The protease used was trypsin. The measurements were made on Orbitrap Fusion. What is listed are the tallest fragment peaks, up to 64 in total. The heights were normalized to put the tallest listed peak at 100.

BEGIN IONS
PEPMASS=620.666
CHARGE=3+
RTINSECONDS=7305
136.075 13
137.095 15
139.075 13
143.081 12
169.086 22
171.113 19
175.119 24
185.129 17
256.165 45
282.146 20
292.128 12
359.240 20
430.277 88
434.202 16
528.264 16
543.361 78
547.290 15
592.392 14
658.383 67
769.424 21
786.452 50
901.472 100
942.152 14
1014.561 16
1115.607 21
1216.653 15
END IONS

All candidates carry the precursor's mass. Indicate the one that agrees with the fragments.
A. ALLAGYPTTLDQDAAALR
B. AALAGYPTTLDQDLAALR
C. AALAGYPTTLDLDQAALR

(B)

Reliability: firm, 99%
Peaks accounted for: 175.119 (y1), 359.240 (y3), 430.277 (y4), 543.361 (y5), 658.383 (y6), 786.452 (y7), 901.472 (y8), 1014.561 (y9), 1115.607 (y10), 1216.653 (y11), 143.081 (b2), 256.165 (b3), 547.290 (b6), 769.424 (y7-NH3), 185.129 (int(AL)), 292.128 (int(AGY)), 528.264 (int(PTTLD)), 136.075 (immonium Y)